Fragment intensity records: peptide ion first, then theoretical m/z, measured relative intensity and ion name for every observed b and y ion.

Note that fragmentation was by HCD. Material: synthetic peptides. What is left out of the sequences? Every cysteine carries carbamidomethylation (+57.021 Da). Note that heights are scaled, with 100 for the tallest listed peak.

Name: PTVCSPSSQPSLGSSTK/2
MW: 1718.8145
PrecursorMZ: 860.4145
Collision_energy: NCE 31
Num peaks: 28
147.113 4 y1
199.108 32 b2
248.160 4 y2
298.176 19 b3
335.193 9 y3
422.225 5 y4
458.207 15 b4
479.246 22 y5
545.239 16 b5
588.299 14 y12^2+
592.330 9 y6
631.815 5 y13^2+
679.362 6 y7
711.830 4 y14^2+
729.324 2 b7
761.364 2 y15^2+
776.415 98 y8
811.888 1 y16^2+
816.356 1 b8
904.473 7 y9
944.414 12 b9
991.505 14 y10
1078.537 11 y11
1175.590 100 y12
1262.622 46 y13
1422.653 35 y14
1521.721 10 y15
1622.769 2 y16

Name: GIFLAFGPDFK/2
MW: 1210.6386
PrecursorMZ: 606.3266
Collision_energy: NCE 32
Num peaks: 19
147.113 9 y1
171.113 23 b2
294.181 31 y2
318.181 71 b3
355.679 1 y6^2+
391.198 1 y7^2+
409.208 2 y3
431.265 9 b4
447.740 1 y8^2+
502.302 6 b5
506.261 26 y4
521.274 1 y9^2+
563.282 63 y5
649.371 1 b6
706.392 1 b7
710.351 71 y6
781.388 100 y7
894.472 35 y8
1041.540 21 y9

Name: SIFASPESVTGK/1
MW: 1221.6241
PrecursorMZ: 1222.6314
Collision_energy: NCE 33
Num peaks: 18
147.113 1 y1
201.123 7 b2
204.134 4 y2
305.182 21 y3
348.192 16 b3
404.250 9 y4
419.229 11 b4
491.282 29 y5
506.261 14 b5
620.325 2 y6
717.378 100 y7
732.356 3 b7
804.410 30 y8
819.388 5 b8
875.447 12 y9
918.457 4 b9
1019.504 3 b10
1022.515 17 y10

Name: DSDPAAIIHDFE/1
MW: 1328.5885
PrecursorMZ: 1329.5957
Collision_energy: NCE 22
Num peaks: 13
547.215 50 y4
557.220 4 b6
660.299 39 y5
670.304 19 b7
773.383 9 y6
783.388 16 b8
844.420 9 y7
920.447 31 b9
1012.510 100 y9
1035.474 33 b10
1127.537 3 y10
1182.543 33 b11
1214.569 10 y11

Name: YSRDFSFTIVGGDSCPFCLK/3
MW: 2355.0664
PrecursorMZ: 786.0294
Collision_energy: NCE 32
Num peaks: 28
147.113 16 y1
260.197 7 y2
332.678 2 y5^2+
407.204 1 b3
412.693 4 y6^2+
420.228 21 y3
502.727 13 b8^2+
522.231 4 b4
559.269 5 b9^2+
567.296 5 y4
570.744 2 y10^2+
608.803 1 b10^2+
620.278 6 y11^2+
664.349 73 y5
669.299 2 b5
756.331 8 b6
824.379 19 y6
903.400 15 b7
911.411 25 y7
1004.447 65 b8
1026.438 11 y8
1083.460 35 y9
1117.531 51 b9
1140.481 100 y10
1216.600 14 b10
1239.550 29 y11
1273.621 4 b11
1330.643 5 b12

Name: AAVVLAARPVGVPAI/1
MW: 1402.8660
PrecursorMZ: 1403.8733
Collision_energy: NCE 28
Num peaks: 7
341.218 16 b4
525.340 23 b6
596.377 29 b7
652.403 30 y7
752.478 100 b8
1104.689 35 b12
1272.779 15 b14

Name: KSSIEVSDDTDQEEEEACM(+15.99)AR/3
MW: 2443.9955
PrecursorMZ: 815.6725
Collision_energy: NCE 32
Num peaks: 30
175.119 29 y1
216.134 5 b2
246.156 32 y2
277.115 7 y4^2+
303.166 7 b3
312.633 8 y5^2+
393.191 32 y3
416.250 26 b4
506.197 3 y8^2+
531.751 13 b10^2+
545.293 38 b5
553.222 83 y4
624.259 100 y5
644.361 89 b6
653.294 8 b12^2+
717.815 13 b13^2+
731.393 16 b7
753.302 81 y6
782.336 4 b14^2+
882.344 80 y7
961.447 31 b9
1011.387 56 y8
1062.495 25 b10
1140.430 26 y9
1177.522 49 b11
1268.488 5 y10
1305.580 17 b12
1383.515 6 y11
1434.623 8 b13
1563.666 5 b14

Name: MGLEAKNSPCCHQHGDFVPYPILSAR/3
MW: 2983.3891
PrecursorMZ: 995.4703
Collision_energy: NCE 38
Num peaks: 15
175.119 27 y1
189.069 30 b2
302.153 25 b3
328.708 5 y6^2+
333.188 9 y3
431.196 7 b4
446.272 12 y4
656.409 43 y6
819.472 9 y7
916.525 100 y8
1015.594 15 y9
1162.662 32 y10
1334.710 31 y12
1471.769 23 y13
1599.828 11 y14